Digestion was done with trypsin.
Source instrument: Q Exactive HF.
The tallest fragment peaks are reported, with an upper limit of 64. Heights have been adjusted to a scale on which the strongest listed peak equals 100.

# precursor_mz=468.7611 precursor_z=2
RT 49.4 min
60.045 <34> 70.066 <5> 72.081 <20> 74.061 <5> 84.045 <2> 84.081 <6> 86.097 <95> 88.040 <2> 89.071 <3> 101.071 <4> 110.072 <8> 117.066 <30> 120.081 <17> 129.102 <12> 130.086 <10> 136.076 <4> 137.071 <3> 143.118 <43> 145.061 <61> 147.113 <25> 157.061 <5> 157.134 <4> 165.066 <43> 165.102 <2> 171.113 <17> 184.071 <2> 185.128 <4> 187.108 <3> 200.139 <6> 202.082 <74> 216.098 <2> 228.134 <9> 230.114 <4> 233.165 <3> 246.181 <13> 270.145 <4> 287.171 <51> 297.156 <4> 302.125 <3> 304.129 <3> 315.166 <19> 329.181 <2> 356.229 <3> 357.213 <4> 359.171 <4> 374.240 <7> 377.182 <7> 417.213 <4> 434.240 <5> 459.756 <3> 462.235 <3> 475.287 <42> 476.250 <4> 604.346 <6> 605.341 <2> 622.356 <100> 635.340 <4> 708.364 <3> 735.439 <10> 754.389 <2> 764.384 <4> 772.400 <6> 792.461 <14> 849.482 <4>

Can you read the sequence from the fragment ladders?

Neutral precursor mass: 935.508 Da, from m/z 468.7611 at charge 2+.

y series, C-terminal residue first, counted from water plus a proton (19.018):
y1 147.113: +128.095 = K
y2 246.181: +99.068 = V
y3 374.240: +128.059 = Q
y4 475.287: +101.047 = T
y5 622.356: +147.069 = F
y6 735.439: +113.083 = L/I
y7 792.461: +57.022 = G
y8 849.482: +57.021 = G
Intact peptide (MH+) less the final y ion: 87.03 = S

Beginning at a proton (1.007), read the b ions from the N-terminus:
b2 145.061: +144.054 = perhaps G + S (order unknown)
b3 202.082: +57.021 = G
b4 315.166: +113.084 = L/I
b5 462.235: +147.069 = F

Match = SGGLFTQVK, mass (calc.) = 935.508 Da. These steps cannot tell L from I.

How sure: 0.99
Peak assignments: 622.356: y5; 86.097: imm(L/I); 202.082: b3; 145.061: b2; 287.171: a4; 143.118: internal-GL-CO; 475.287: y4; 60.045: a1; 117.066: a2; 147.113: y1; 72.081: imm(V); 315.166: b4; 120.081: imm(F); 171.113: internal-GL; 792.461: y7; 246.181: y2; 129.102: y1-H2O; 130.086: y1-NH3; 735.439: y6; 228.134: internal-QV; 374.240: y3; 377.182: internal-FTQ; 84.081: imm(K-NH3); 200.139: internal-QV-CO; 604.346: y5-H2O; 772.400: b8-H2O; 74.061: imm(T); 434.240: a5; 476.250: internal-FTQV; 230.114: internal-TQ; 101.071: imm(Q); 359.171: internal-FTQ-H2O; 849.482: y8; 297.156: b4-H2O; 357.213: y3-NH3; 459.756: precursor-H2O++; 356.229: y3-H2O; 462.235: b5; 329.181: internal-TQV; 84.045: imm(Q-NH3); 184.071: b3-H2O